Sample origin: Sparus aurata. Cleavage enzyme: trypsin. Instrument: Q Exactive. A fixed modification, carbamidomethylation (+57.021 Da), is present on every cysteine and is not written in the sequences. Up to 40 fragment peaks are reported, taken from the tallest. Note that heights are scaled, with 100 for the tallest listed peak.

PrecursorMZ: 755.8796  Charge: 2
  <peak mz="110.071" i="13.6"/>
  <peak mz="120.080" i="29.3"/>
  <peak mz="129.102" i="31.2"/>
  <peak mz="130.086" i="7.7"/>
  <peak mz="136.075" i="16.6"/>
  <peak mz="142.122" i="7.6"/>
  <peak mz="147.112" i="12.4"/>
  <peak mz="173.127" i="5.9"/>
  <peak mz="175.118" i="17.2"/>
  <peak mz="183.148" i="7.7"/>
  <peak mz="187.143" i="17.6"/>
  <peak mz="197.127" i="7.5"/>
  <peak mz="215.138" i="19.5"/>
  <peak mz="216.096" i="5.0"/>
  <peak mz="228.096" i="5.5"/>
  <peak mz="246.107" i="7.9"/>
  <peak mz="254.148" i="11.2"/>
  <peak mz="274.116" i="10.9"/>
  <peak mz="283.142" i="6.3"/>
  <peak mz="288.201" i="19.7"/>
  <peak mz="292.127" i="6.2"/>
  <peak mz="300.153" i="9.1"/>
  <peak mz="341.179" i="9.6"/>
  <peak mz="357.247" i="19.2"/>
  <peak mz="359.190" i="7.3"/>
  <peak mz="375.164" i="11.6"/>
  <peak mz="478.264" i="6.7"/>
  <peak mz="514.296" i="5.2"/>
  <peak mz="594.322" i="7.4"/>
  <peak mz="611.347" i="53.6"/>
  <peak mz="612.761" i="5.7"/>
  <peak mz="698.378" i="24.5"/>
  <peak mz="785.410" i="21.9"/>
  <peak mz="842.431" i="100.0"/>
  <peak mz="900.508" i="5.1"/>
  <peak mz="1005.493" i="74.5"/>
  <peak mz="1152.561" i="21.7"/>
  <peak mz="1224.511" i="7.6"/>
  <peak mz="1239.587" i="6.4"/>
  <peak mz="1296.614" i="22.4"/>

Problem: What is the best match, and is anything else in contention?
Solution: LTGSFYGSSPPELR [99%]

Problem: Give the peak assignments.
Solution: F immonium (120.080), Y immonium (136.075), y1 (175.118), a2 (187.143), b2-H2O (197.127), b2 (215.138), internal TGS-H2O (228.096), internal TGS (246.107), b3-H2O (254.148), internal GSF-H2O (274.116), y2 (288.201), internal GSF (292.127), b4-H2O (341.179), b4 (359.190), y4 (514.296), y5-NH3 (594.322), y5 (611.347), y6 (698.378), y7 (785.410), y8 (842.431), y9 (1005.493), y10 (1152.561), y11 (1239.587), y12 (1296.614)

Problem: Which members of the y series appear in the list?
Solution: y1, y2, y4, y5, y6, y7, y8, y9, y10, y11 and y12.